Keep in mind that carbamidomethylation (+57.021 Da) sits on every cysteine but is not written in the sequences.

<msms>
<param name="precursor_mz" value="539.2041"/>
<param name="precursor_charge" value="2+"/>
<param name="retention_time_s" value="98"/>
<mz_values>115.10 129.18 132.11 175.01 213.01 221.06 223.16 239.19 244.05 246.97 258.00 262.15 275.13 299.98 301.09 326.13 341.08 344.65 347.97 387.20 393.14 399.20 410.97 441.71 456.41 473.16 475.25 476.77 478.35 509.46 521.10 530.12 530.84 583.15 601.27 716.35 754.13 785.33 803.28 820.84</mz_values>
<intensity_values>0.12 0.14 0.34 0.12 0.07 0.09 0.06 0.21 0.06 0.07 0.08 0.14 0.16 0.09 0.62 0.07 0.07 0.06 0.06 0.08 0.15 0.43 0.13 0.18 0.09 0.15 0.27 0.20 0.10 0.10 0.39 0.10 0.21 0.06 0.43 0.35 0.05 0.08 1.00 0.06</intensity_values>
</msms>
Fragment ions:
y1: 175.01
y2: 262.15
y3: 399.20
y5: 601.27
y5^2: 301.09
y6: 716.35
y7: 803.28
b2: 275.13
y2-H2O: 244.05
y5-H2O: 583.15
y7-H2O: 785.33
y7-H2O^2: 393.14
y8-H2O^2: 473.16
b2-NH3: 258.00
a2: 246.97
precursor-H2O^2: 530.12
Possible sequences: {"NCSDSDHSR": "secure, 99%"}
Elemental formula: C38H60N16O19S
Theoretical neutral mass: 1076.3941 Da
Mass error: -0.5 ppm
Explained intensity: 55%
Bond coverage: 6 of 8
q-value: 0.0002
Precursor neutral mass: 1076.394 Da
Residues the ladder does not order: N1-C2, S5-D6

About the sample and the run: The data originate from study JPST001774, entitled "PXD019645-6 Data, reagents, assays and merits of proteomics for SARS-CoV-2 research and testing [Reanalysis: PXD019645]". Cell line lysates digested to peptides, analysed on an Orbitrap Fusion Lumos; includes stable isotope labelled and PRM assays; these runs are reprocessed search results. Proteins were digested with trypsin. Tandem mass spectra were obtained on Orbitrap Fusion Lumos. Fragments were measured at unit resolution, so match them within 0.5 m/z.